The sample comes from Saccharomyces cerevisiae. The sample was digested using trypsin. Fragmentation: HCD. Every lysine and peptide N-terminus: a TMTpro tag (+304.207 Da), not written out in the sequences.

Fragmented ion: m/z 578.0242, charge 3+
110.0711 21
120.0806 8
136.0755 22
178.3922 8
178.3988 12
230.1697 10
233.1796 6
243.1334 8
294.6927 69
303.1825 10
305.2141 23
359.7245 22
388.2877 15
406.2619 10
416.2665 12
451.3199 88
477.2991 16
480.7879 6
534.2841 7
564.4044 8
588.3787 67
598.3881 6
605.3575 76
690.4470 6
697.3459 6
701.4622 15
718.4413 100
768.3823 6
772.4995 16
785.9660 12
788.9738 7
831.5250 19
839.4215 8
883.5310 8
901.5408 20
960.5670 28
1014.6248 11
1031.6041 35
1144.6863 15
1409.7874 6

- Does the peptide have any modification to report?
  No, none.

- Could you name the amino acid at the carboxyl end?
  That is lysine (K).

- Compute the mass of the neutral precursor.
  Subtract 1.00728 from the m/z and multiply the result by 3: 1731.051 Da.

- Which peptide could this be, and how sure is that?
  1. TAQLIEALHK, 0.99

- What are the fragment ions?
  m/z 110.0711: immonium H
m/z 243.1334: internal IE
m/z 294.6927: y2(2+)
m/z 305.2141: cleaved tag
m/z 406.2619: b1
m/z 451.3199: y1
m/z 477.2991: b2
m/z 588.3787: y2
m/z 605.3575: b3
m/z 690.4470: a4
m/z 701.4622: y3
m/z 718.4413: b4
m/z 772.4995: y4
m/z 831.5250: b5
m/z 883.5310: y5-H2O
m/z 901.5408: y5
m/z 960.5670: b6
m/z 1014.6248: y6
m/z 1031.6041: b7
m/z 1144.6863: b8

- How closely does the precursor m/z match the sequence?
  We calculate m/z 578.0253, so the error is -1.9 ppm.

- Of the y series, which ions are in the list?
  y1, y2, y3, y4, y5 and y6.

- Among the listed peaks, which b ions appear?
  b1, b2, b3, b4, b5, b6, b7 and b8.

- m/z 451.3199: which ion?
  m/z 451.3199 is y1: the last residue (K), charge 1+.